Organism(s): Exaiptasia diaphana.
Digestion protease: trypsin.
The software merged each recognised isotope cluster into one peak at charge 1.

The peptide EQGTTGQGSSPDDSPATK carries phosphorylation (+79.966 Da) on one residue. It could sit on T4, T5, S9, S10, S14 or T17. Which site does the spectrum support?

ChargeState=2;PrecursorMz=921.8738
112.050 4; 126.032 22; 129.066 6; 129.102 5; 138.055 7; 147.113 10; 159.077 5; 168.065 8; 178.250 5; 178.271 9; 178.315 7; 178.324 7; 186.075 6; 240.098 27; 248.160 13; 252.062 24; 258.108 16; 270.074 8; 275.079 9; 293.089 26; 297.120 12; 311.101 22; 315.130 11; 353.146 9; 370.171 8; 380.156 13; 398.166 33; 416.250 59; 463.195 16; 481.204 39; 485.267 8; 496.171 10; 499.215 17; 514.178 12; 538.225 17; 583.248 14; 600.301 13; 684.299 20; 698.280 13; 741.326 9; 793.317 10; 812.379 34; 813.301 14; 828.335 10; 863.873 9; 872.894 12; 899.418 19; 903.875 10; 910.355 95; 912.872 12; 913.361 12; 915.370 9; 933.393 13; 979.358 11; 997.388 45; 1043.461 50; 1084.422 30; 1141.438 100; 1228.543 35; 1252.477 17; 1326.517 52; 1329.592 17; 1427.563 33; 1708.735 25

The residue carrying it is S14: EQGTTGQGSSPDDS(+79.97)PATK. A fit to y2 at 248.160 and y4 at 416.250 is obtained with S14 and not with T17. Checked against y5 at 583.248, y7 at 813.301 and y8 at 910.355: S14 fits, no fit for S10. The site that agrees with y5 at 583.248, y8 at 910.355 and y9 at 997.388 is S14 and not S9.

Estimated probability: 99%
Ion assignments: 129.102 = y1-H2O, 147.113 = y1, 159.077 = int GT, 240.098 = b2-H2O, 248.160 = y2, 258.108 = b2, 297.120 = b3-H2O, 315.130 = b3, 398.166 = b4-H2O, 416.250 = y4, 485.267 = y5-H3PO4, 583.248 = y5, 600.301 = y6-H3PO4, 684.299 = b7-H2O, 698.280 = y6, 793.317 = y16²⁺, 812.379 = y8-H3PO4, 813.301 = y7, 872.894 = p-H3PO4²⁺, 899.418 = y9-H3PO4, 910.355 = y8, 912.872 = p-H2O²⁺, 913.361 = p-NH3²⁺, 915.370 = b10-H2O, 933.393 = b10, 997.388 = y9, 1043.461 = y11-H3PO4, 1084.422 = y10, 1141.438 = y11, 1228.543 = y13-H3PO4, 1252.477 = y12-NH3, 1326.517 = y13, 1329.592 = y14-H3PO4, 1427.563 = y14